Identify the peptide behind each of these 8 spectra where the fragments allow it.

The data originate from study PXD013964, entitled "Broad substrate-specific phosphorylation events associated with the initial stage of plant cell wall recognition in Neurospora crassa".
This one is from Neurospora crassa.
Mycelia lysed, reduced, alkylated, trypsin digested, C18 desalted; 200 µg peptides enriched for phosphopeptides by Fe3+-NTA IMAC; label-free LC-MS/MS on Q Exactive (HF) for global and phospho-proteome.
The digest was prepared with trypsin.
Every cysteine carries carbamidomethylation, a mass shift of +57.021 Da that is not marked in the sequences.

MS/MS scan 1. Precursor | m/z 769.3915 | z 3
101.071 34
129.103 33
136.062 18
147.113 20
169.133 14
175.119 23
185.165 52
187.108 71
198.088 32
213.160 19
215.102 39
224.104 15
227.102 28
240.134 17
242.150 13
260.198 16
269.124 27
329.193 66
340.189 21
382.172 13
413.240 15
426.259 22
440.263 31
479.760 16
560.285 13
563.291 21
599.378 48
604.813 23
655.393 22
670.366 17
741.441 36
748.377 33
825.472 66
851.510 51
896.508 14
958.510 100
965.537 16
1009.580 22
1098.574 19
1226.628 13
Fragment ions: 175.119 -> y1, 440.263 -> y4, 655.393 -> y6, 851.510 -> y8, 426.259 -> y8++, 1009.580 -> y10, 560.285 -> b6-H3PO4, 101.071 -> Q immonium
Possible sequences:
* (-17.03)-QPS(+79.97)PGKAPETQLGTPVSKPAPR, 75%
* (-17.03)-QPSPGKAPET(+79.97)QLGTPVSKPAPR, 10%
Protein: Spc7 kinetochore protein domain-containing protein (NCU03103, Q7SFZ1)

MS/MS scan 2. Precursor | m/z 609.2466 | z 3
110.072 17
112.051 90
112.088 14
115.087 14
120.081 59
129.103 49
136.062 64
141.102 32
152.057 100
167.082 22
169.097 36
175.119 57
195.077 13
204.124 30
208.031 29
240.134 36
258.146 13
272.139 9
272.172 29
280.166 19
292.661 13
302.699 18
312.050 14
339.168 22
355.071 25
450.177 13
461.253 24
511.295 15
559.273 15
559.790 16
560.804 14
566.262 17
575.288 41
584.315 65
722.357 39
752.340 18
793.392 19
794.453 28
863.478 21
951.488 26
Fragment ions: 175.119 -> y1, 575.288 -> y5, 722.357 -> y6, 793.392 -> y7, 112.088 -> R-NH3 immonium, 120.081 -> F immonium
Possible sequences:
* S(+79.97)SEQRS(+79.97)PTAFNTNAR, 35%
* SS(+79.97)EQRS(+79.97)PTAFNTNAR, 30%
* S(+79.97)S(+79.97)EQRSPTAFNTNAR, 5%
* S(+79.97)SEQRSPT(+79.97)AFNTNAR, 5%

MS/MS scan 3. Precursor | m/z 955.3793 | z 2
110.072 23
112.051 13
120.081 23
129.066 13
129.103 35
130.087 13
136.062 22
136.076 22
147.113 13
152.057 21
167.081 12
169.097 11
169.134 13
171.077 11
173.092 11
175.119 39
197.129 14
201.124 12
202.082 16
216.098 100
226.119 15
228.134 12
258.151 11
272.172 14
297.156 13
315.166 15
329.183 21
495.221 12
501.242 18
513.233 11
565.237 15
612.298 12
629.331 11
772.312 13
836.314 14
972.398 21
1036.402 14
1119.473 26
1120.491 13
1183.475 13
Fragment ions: 175.119 -> y1, 565.237 -> y4, 216.098 -> b2, 329.183 -> b3, 629.331 -> b6, 501.242 -> y4-CH4SO, 836.314 -> y7-H3PO4, 1036.402 -> y9-H3PO4, 1183.475 -> y10-H3PO4, 513.233 -> b5-NH3, 612.298 -> b6-NH3, 297.156 -> int. NLS-H2O, 315.166 -> int. NLS, 120.081 -> F immonium
Possible sequences:
* TNLSNVFAES(+79.97)SDNEM(+15.99)R, 55%
* TNLSNVFAESS(+79.97)DNEM(+15.99)R, 30%
Protein: Myb transcription factor (NCU02315, V5ILL9)

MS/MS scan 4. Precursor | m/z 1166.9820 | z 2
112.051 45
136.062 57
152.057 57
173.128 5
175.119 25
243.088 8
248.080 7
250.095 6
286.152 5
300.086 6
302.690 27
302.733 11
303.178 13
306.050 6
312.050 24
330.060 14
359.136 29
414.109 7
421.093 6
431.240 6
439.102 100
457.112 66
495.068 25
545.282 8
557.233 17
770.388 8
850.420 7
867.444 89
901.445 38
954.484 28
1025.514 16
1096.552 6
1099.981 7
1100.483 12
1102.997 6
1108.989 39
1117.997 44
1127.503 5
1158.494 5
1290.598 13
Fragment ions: 175.119 -> y1, 303.178 -> y2, 901.445 -> y8, 1290.598 -> y11, 286.152 -> b2, 557.233 -> b5-H2O, 1117.997 -> precursor-H3PO4++
Possible sequences:
* ERSSDETAS(+79.97)PYEPSPTSEQR, 30%
* ERSS(+79.97)DETASPYEPSPTSEQR, 25%
* ERS(+79.97)SDETASPYEPSPTSEQR, 25%
* ERSSDET(+79.97)ASPYEPSPTSEQR, 5%
Protein: Na(+)/H(+) antiporter 2 (NCU00430, Q7RXS9)

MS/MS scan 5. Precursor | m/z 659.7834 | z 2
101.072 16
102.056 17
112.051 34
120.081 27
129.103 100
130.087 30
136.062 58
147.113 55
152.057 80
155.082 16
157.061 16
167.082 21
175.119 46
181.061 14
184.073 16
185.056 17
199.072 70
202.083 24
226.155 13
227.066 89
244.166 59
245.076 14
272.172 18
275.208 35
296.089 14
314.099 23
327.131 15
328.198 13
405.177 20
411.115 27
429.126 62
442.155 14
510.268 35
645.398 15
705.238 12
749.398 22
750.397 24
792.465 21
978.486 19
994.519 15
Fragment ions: 147.113 -> y1, 275.208 -> y2, 645.398 -> y5, 792.465 -> y6, 994.519 -> y8, 129.103 -> y1-H2O, 130.087 -> y1-NH3, 227.066 -> b2-H3PO4, 314.099 -> b3-H3PO4, 429.126 -> b4-H3PO4, 705.238 -> b6-H3PO4, 405.177 -> int. FEQ, 101.072 -> Q immonium, 102.056 -> E immonium, 120.081 -> F immonium
Possible sequences:
* (+42.01)-S(+79.97)DSDFEQIKK, 90%
* (+42.01)-SDS(+79.97)DFEQIKK, 10%
Calculated monoisotopic mass: 1317.5490 Da | Precursor error: +2.5 ppm | Matched intensity: 43% | Bonds covered: 5 of 9 | Protein: U2 snRNP component prp10 (NCU03042, Q7SDG6)

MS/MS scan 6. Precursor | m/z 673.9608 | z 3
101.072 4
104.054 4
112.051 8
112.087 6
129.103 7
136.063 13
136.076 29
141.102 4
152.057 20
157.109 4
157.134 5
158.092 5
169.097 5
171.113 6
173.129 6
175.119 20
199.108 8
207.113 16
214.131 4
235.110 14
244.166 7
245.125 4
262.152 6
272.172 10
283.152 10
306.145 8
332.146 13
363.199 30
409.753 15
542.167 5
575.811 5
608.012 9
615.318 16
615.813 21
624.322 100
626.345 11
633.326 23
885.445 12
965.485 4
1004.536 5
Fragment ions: 244.166 -> y2, 171.113 -> y3++, 214.131 -> b2, 129.103 -> y1-H2O, 283.152 -> b3-H2O, 112.087 -> R-NH3 immonium
Possible sequences:
* RGSTISTCCFDGS(+79.97)AVPPK, 20%
* RGS(+79.97)TISTCCFDGSAVPPK, 20%
* RGSTIS(+79.97)TCCFDGSAVPPK, 10%
* RGSTIST(+79.97)CCFDGSAVPPK, 5%

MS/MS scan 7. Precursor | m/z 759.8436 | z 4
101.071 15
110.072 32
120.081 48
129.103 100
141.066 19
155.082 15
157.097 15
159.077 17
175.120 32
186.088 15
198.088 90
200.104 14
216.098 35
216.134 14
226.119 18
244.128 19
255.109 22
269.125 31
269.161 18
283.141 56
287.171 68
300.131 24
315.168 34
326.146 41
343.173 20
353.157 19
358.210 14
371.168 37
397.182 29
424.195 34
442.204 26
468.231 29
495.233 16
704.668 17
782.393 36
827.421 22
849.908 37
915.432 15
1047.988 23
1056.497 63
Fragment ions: 175.120 -> y1, 159.077 -> b2, 216.098 -> b3, 315.168 -> b4, 468.231 -> y4-H3PO4, 782.393 -> y8-H3PO4, 849.908 -> y17-H3PO4++, 915.432 -> y18-H3PO4++, 1056.497 -> y21-H3PO4++, 141.066 -> b2-H2O, 198.088 -> b3-H2O, 287.171 -> a4, 186.088 -> int. AGG, 200.104 -> int. GAA, 226.119 -> int. APG, 244.128 -> int. SGV, 283.141 -> int. PGQ, 101.071 -> Q immonium, 110.072 -> H immonium
Possible sequences:
* ASGVAGGGGAAAPGQMPNHSHSASVGGSIS(+79.97)HSR, 50%
* ASGVAGGGGAAAPGQMPNHSHSASVGGSISHS(+79.97)R, 30%
* ASGVAGGGGAAAPGQMPNHSHSASVGGS(+79.97)ISHSR, 5%
Protein: Alpha-actinin (NCU06429, Q7RYY6)

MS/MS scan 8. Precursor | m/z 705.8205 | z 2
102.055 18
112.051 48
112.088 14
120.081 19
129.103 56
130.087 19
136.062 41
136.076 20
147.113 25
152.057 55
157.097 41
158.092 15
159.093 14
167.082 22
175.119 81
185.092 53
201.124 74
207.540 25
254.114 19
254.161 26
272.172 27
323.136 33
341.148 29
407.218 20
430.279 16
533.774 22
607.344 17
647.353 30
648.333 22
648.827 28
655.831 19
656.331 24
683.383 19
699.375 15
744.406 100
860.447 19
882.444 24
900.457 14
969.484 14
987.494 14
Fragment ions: 175.119 -> y1, 647.353 -> y5, 744.406 -> y6, 158.092 -> y1-NH3, 407.218 -> y7-H3PO4++, 900.457 -> y8-H3PO4, 987.494 -> y9-H3PO4, 201.124 -> a2, 102.055 -> E immonium, 112.088 -> R-NH3 immonium, 120.081 -> F immonium
Possible sequences:
* DIPSSS(+79.97)PPVFER, 95%
Calculated monoisotopic mass: 1409.6228 Da | Precursor error: +2.6 ppm | Matched intensity: 34% | Bonds covered: 3 of 11 | Protein: BRCT domain-containing protein (NCU08879, Q7S757)